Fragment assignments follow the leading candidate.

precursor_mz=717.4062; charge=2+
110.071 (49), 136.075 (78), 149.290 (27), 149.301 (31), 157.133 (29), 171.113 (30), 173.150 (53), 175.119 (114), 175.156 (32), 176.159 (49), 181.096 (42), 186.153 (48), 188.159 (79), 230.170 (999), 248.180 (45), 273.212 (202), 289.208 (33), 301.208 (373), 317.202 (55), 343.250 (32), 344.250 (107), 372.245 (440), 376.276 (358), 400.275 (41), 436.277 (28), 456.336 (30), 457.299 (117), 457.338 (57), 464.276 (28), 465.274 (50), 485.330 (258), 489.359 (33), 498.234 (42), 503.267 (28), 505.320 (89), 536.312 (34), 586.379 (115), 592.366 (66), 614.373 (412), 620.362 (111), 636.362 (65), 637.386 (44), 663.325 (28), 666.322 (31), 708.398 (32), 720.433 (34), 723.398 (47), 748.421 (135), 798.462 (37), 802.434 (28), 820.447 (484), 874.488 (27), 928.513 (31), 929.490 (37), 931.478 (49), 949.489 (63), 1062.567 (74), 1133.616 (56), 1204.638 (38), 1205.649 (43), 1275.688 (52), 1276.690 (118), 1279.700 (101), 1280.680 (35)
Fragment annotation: 376.28 [y1 +K(+229.16)] | 505.32 [y2 +E] | 636.36 [y3 +M] | 723.40 [y4 +S] | 820.45 [y5 +P] | 949.49 [y6 +E] | 1062.57 [y7 +L] | 1133.62 [y8 +A] | 301.21 [b1 +(+229.16)-A] | 372.25 [b2 +A] | 485.33 [b3 +L] | 614.37 [b4 +E] | 798.46 [b6 +PS] | 929.49 [b7 +M] | 802.43 [y5-H2O] | 931.48 [y6-H2O] | 273.21 [a1] | 344.25 [a2] | 457.34 [a3] | 586.38 [a4] | 708.40 [p-H2O^2] | 230.17 [intact tag]
ID: (+229.16)-AALEPSMEK(+229.16) (prob. 0.99)
Elemental formula: C57[13C]8H110N12[15N]2O19S
Theoretical neutral mass: 1432.8001 Da
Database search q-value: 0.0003
Neutral mass: 1432.798 Da

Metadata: Organisms in this study: Homo sapiens and Mus musculus. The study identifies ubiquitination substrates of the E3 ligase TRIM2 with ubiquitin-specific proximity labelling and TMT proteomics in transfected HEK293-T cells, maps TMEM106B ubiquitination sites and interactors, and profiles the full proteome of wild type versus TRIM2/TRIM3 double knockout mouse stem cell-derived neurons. Experimental condition: method: TMT isobaric labelling, high pH reversed-phase fractionation, nanoLC-MS/MS DDA; fraction: fraction 10. Proteins were proteolysed with trypsin. Precursor fragmentation: HCD.